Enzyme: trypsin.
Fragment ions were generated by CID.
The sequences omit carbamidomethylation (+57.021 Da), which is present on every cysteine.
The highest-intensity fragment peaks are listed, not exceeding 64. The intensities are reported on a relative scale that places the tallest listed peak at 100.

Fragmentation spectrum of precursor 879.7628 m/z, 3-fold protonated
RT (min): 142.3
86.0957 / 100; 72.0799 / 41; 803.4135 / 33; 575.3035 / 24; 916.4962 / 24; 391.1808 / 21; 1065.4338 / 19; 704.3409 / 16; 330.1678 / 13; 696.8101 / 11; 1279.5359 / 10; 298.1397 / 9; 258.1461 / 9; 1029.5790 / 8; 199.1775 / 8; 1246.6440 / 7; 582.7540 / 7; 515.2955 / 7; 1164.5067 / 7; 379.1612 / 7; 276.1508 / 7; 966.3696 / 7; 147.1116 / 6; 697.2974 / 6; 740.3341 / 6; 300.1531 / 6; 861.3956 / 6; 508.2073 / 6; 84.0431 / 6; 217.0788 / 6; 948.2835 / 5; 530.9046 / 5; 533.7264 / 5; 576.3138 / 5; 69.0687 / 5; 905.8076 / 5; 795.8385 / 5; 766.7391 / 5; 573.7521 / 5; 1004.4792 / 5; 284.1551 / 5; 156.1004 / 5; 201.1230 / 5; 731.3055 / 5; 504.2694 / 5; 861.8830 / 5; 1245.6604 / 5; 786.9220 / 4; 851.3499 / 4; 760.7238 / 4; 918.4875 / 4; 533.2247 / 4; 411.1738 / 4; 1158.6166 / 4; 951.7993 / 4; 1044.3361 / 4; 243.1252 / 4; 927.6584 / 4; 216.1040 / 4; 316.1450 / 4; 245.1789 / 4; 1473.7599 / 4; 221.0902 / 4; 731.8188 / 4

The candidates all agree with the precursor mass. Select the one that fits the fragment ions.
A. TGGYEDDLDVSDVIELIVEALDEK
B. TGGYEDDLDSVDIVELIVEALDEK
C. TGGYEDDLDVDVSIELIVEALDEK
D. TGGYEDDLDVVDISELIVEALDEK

D (TGGYEDDLDVVDISELIVEALDEK). Count of matched b and y ions: 17 for A, 15 for B, 18 for C and 21 for D.

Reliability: high, 99%
Peak assignments:
y1 147.1116
y2 276.1508
y3 391.1808
y4 504.2694
y5 575.3035
y6 704.3409
y7 803.4135
y8 916.4962
y9 1029.5790
y9++ 515.2955
y10 1158.6166
y11 1245.6604
y13 1473.7599
y14++ 786.9220
b4 379.1612
b5 508.2073
b8 851.3499
b9 966.3696
b10 1065.4338
b11 1164.5067
b12 1279.5359
y2-H2O 258.1461
IS internal 201.1230
GY internal 221.0902
VEA internal 300.1531
ISE internal 330.1678
immonium V 72.0799
immonium E-H2O 84.0431
immonium L/I 86.0957